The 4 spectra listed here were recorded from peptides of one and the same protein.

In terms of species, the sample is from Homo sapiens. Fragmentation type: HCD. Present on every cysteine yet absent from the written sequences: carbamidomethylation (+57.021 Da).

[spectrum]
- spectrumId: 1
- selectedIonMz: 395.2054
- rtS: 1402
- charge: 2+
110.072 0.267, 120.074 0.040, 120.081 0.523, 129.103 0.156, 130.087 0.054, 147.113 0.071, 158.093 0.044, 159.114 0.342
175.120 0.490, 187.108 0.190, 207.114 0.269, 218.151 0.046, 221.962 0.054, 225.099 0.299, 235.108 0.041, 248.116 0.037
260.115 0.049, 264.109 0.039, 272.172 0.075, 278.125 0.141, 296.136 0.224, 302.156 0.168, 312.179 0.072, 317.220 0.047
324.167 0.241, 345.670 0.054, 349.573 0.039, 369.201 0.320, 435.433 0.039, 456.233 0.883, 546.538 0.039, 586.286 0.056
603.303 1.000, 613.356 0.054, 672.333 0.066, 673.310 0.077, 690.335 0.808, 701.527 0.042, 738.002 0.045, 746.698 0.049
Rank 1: VSFSGHR (99%)
Marked peaks: 175.120: y1 | 312.179: y2 | 369.201: y3 | 456.233: y4 | 603.303: y5 | 302.156: y5++ | 690.335: y6 | 345.670: y6++ | 187.108: b2 | 158.093: y1-NH3 | 673.310: y6-NH3 | 159.114: a2 | 207.114: SF-CO internal | 235.108: SF internal | 110.072: imm(H) | 120.081: imm(F)

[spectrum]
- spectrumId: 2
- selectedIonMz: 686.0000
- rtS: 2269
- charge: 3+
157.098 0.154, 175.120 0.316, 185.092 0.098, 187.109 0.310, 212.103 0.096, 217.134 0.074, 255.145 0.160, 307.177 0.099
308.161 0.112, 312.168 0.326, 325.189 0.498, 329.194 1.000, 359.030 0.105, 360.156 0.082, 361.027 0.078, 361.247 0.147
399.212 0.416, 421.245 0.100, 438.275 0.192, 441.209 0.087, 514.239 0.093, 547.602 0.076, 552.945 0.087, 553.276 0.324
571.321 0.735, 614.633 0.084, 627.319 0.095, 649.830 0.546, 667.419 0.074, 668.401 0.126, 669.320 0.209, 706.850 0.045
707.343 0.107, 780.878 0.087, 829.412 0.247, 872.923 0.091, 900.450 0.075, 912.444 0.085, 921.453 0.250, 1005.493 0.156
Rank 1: DVPSPFN[Deamidated]HRPGSHLDSHR (99%)
Marked peaks: 175.120: y1 | 399.212: y3 | 514.239: y4 | 627.319: y5 | 1005.493: y9 | 649.830: y11++ | 707.343: y12++ | 780.878: y13++ | 829.412: y14++ | 921.453: y16++ | 614.633: y16+++ | 912.444: y16-H2O++ | 187.109: a2 | 360.156: PFN[Deamidated] internal

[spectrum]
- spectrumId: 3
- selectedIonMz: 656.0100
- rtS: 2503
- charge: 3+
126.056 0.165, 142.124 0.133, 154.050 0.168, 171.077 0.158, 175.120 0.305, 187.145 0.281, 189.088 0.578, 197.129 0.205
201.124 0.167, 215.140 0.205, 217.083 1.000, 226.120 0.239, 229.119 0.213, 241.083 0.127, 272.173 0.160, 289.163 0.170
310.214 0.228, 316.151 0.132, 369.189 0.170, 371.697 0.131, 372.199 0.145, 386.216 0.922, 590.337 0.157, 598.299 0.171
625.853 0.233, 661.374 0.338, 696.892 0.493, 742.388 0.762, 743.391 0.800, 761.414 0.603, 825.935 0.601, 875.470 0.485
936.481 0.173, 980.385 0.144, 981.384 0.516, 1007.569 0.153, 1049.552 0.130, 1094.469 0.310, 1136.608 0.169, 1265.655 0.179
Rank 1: SEVEEAAAIIAQRPDNPR (99%)
Marked peaks: 175.120: y1 | 272.173: y2 | 386.216: y3 | 598.299: y5 | 590.337: y10++ | 625.853: y11++ | 661.374: y12++ | 696.892: y13++ | 761.414: y14++ | 825.935: y15++ | 875.470: y16++ | 217.083: b2 | 316.151: b3 | 369.189: y3-NH3 | 1049.552: y9-NH3 | 189.088: a2 | 201.124: EV-CO internal | 229.119: EV internal

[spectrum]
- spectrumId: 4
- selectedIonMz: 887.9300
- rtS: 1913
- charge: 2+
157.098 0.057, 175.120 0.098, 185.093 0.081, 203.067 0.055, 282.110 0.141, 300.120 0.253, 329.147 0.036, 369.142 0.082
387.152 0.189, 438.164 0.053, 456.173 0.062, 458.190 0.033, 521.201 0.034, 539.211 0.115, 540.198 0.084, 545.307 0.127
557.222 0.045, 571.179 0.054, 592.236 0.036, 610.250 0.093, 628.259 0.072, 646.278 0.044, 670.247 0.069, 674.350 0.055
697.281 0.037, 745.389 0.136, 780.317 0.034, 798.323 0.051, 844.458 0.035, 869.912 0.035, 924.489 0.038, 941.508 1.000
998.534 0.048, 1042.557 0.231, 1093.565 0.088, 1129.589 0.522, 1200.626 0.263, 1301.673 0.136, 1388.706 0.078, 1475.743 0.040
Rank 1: PSDSSTASTPVAEQIER (99%)
Marked peaks: 175.120: y1 | 545.307: y4 | 674.350: y5 | 745.389: y6 | 844.458: y7 | 941.508: y8 | 1042.557: y9 | 1129.589: y10 | 1200.626: y11 | 1301.673: y12 | 1388.706: y13 | 1475.743: y14 | 185.093: b2 | 300.120: b3 | 387.152: b4 | 924.489: y8-NH3 | 282.110: b3-H2O | 369.142: b4-H2O | 456.173: b5-H2O | 557.222: b6-H2O | 628.259: b7-H2O | 157.098: a2 | 203.067: SD internal | 329.147: AEQ internal

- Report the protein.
  Drebrin (DBN1, Q16643).

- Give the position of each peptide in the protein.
  VSFSGHR (4-10), SEVEEAAAIIAQRPDNPR (274-291), DVPSPFNHRPGSHLDSHR (309-326), PSDSSTASTPVAEQIER (338-354).

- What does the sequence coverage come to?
  9%, that is 60 of 649 residues.